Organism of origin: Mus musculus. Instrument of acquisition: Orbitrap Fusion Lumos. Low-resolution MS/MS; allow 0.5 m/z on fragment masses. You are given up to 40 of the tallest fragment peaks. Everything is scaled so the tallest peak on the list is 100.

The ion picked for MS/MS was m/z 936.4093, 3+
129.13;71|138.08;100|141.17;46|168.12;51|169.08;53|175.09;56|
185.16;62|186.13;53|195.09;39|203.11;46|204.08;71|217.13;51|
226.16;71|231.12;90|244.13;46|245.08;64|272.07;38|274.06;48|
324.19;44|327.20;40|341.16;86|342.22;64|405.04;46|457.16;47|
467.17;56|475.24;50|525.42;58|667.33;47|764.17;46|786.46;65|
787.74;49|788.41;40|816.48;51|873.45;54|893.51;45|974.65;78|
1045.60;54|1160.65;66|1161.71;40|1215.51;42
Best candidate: unassigned
Neutral mass: 2806.206 Da